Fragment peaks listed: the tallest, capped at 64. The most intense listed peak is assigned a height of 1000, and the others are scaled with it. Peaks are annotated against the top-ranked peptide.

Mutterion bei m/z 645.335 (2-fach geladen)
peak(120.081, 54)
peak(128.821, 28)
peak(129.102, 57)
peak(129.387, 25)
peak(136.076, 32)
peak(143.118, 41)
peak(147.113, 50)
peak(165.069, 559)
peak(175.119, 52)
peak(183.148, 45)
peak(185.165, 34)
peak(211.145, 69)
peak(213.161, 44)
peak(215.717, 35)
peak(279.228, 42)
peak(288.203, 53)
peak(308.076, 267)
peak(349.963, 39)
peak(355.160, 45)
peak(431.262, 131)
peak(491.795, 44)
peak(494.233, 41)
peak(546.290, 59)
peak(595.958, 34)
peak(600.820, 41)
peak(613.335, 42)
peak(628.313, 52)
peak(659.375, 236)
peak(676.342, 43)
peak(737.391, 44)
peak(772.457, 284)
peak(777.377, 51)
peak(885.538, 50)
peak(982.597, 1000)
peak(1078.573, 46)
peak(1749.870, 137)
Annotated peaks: y1+ +K (147.113), y4+ +NGI (431.262), y5+ +D (546.290), y6+ +I (659.375), y7+ +I (772.457), y8+ +L (885.538), y9+ +P (982.597), b2+ +M[Oxidation]C[Carbamidomethyl] (308.076), y1-H2O+ (129.102), prec-CH4SO++ (613.335), internal-PL-CO (183.148), internal-PL (211.145)
What it could be:
#1 M[Oxidation]C[Carbamidomethyl]PLIIDNGIK, secure
Modifications: oxidation on M1 and carbamidomethylation on C2
Molecular formula: C55H96N14O17S2
Theoretical neutral mass: 1288.6519 Da
Share of listed intensity explained: 59%
Backbone bonds with an ion: 7 of 10
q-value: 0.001
From protein: Retinal dehydrogenase 1-like (LOC113500921, A0A7E5WB64)
Protein positions: 104-114
Taxon: Trichoplusia ni
Cleavage: one end was not made by the enzyme

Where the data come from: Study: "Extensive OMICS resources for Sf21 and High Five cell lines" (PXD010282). Species in the dataset: Spodoptera frugiperda and Trichoplusia ni. The sample was digested using trypsin. Multiply charged fragments may be listed at their singly charged m/z, since the data were charge-deconvoluted.